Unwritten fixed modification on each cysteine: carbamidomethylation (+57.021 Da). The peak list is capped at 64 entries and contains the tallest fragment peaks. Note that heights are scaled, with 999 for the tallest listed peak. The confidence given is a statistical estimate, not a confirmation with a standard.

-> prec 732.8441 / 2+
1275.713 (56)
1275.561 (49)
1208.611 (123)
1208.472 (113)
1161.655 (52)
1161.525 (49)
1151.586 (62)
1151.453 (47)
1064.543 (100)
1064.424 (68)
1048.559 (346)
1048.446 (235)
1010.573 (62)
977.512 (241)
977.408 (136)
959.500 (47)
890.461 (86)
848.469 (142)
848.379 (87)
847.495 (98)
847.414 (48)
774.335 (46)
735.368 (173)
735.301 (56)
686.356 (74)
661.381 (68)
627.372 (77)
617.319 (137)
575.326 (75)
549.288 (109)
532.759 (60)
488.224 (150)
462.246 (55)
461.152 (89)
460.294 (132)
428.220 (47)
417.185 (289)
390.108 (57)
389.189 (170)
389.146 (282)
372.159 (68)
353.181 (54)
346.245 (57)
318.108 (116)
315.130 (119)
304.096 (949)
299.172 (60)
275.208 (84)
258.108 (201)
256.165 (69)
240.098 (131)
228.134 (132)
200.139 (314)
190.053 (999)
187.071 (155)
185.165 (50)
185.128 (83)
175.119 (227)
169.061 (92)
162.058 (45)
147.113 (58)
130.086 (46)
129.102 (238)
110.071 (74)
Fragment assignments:
129.102  y1-H2O
130.086  y1-NH3
147.113  y1
162.058  a1
190.053  b1
240.098  b2-CH4SO
275.208  y2
299.172  internal NLA
304.096  b2
346.245  y3
353.181  b3-CH4SO
389.146  internal ICD
389.189  a3
390.108  internal CDN
417.185  b3
Best candidate: (+42.01)-M(+15.99)NLAEICDNAKK [0.99]
PTMs: acetylation on the N-terminus and oxidation on M1
Precursor error: -0.8 ppm
Intensity explained: 40%
Protein match: Katanin p60 ATPase-containing subunit A-like 1 (KATNAL1, Q9BW62)
Protein positions: 1-12
Precursor neutral mass: 1463.674 Da

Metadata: The sample is from Homo sapiens. Recorded for this sample: clinical group: histologically normal; time: adult; material: frontal cortex; extract: basic reversed-phase peptide fractionation; method: basic reversed-phase fractionation, LTQ Orbitrap Elite; fraction: 18. Digestion was done with trypsin. Which fragmentation method? HCD.